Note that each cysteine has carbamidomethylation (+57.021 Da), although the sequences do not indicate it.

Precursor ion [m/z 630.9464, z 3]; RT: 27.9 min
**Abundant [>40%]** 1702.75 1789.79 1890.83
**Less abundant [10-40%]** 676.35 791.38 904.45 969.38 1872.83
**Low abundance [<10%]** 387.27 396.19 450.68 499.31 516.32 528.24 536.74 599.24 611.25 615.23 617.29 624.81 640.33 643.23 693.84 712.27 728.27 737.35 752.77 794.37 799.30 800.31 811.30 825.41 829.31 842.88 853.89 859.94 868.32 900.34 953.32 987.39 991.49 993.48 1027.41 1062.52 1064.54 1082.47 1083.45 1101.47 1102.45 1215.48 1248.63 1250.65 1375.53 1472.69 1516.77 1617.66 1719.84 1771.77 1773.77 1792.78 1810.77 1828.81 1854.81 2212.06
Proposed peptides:
- TSDDSHWASLDCELVR (0.99)
Calculated monoisotopic mass: 1889.8214 Da | Precursor mass error: -2.1 ppm | Intensity explained: 78% | Cleavages seen: 13 of 15 | Measured neutral mass: 1889.817 Da | Order taken from the database: S5-H6, V15-R16
Matched peaks: 387.27 y3, 396.19 y6^2, 450.68 b8^2, 516.32 y4, 599.24 b11-H2O^2, 615.23 a6, 624.81 y10^2, 643.23 b6, 676.35 y5, 791.38 y6, 794.37 y13^2, 800.31 b14-H2O^2, 811.30 b7-H2O, 829.31 b7, 842.88 y14-H2O^2, 900.34 b8, 904.45 y7, 969.38 b9-H2O, 987.39 b9, 991.49 y8, 1062.52 y9, 1082.47 b10-H2O, 1215.48 b11, 1248.63 y10, 1375.53 b12, 1472.69 y12, 1617.66 b14, 1702.75 y14, 1771.77 y15-H2O, 1789.79 y15, 1890.83 precursor

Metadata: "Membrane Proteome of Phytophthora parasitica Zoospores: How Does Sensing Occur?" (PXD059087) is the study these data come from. Species: Phytophthora nicotianae. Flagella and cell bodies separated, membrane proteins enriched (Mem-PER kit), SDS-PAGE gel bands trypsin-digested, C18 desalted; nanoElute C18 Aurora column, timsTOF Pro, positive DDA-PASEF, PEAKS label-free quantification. Recorded for this sample: material: zoospore flagella membrane fraction; time: zoospore stage; medium: V8 liquid medium, then 2% water agar for 7 days, zoospores released in water; extract: membrane-enriched (Mem-PER), SDS-PAGE gel band in-gel tryptic digest. Proteins were proteolysed with trypsin. The instrument was timsTOF Pro.